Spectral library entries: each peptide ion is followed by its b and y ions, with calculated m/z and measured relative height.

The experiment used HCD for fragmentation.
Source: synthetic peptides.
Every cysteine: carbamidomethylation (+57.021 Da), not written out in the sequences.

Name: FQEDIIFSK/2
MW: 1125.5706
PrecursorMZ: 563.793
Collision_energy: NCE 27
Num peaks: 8
147.113 46 y(1)+
234.145 21 y(2)+
276.134 50 b(2)+
381.213 22 y(3)+
607.381 12 y(5)+
722.408 14 y(6)+
851.451 100 y(7)+
979.509 14 y(8)+

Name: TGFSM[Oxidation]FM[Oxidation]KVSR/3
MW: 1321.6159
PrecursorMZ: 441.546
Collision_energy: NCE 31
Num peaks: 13
159.076 60 b(2)+
175.119 85 y(1)+
262.151 46 y(2)+
361.219 48 y(3)+
392.213 23 y(6)++
465.730 21 y(7)++
489.314 50 y(4)+
509.246 100 y(8)++
582.781 37 y(9)++
611.291 39 y(10)++
636.350 26 y(5)+
783.418 60 y(6)+
1017.486 7 y(8)+

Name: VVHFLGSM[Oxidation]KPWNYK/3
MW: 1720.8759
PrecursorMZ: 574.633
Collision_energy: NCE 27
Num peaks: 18
147.113 61 y(1)+
199.144 22 b(2)+
336.203 40 b(3)+
354.179 17 y(5)++
483.271 10 b(4)+
556.800 20 b(10)++
563.771 14 y(9)++
596.355 8 b(5)+
610.298 7 y(4)+
620.313 35 y(10)++
653.377 7 b(6)+
693.847 69 y(11)++
706.861 8 b(12)++
707.351 78 y(5)+
740.409 8 b(7)+
762.377 100 y(12)++
811.911 13 y(13)++
835.446 16 y(6)+

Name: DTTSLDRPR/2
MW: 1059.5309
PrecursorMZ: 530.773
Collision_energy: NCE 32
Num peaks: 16
175.119 17 y(1)+
217.082 12 b(2)+
272.172 23 y(2)+
328.696 3 y(5)++
372.212 8 y(6)++
422.735 17 y(7)++
428.273 35 y(3)+
473.259 100 y(8)++
518.246 5 b(5)+
543.300 6 y(4)+
633.273 4 b(6)+
656.384 6 y(5)+
743.416 13 y(6)+
789.374 10 b(7)+
844.464 10 y(7)+
886.427 3 b(8)+

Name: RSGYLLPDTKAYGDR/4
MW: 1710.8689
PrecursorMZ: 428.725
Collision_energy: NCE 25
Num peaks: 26
175.119 3 y(1)+
255.619 1 y(4)++
289.158 2 b(5)++
290.146 1 y(2)+
301.162 1 b(3)+
341.502 28 y(9)+++
345.700 1 b(6)++
347.167 2 y(3)+
355.185 1 y(6)++
379.196 1 y(10)+++
405.709 11 y(7)++
463.222 7 y(8)++
464.225 17 b(4)+
502.264 1 b(9)++
510.231 4 y(4)+
511.749 100 y(9)++
513.260 2 b(14)+++
568.291 6 y(10)++
577.309 56 b(5)+
581.268 8 y(5)+
624.833 1 y(11)++
690.393 8 b(6)+
709.363 2 y(6)+
810.410 3 y(7)+
925.437 2 y(8)+
1022.490 1 y(9)+

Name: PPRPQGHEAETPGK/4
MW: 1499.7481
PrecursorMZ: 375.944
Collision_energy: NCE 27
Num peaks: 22
147.113 10 y(1)+
151.097 4 y(3)++
201.621 2 y(4)++
204.134 11 y(2)+
257.473 5 b(7)+++
300.488 19 b(8)+++
301.187 44 y(3)+
324.167 18 b(9)+++
367.181 16 b(10)+++
385.706 44 b(7)++
400.863 12 b(11)+++
402.235 13 y(4)+
436.221 5 y(12)+++
450.228 27 b(8)++
468.572 100 y(13)+++
485.746 20 b(9)++
531.277 10 y(5)+
550.268 29 b(10)++
600.791 19 b(11)++
602.314 10 y(6)+
633.347 3 b(6)+
731.357 3 y(7)+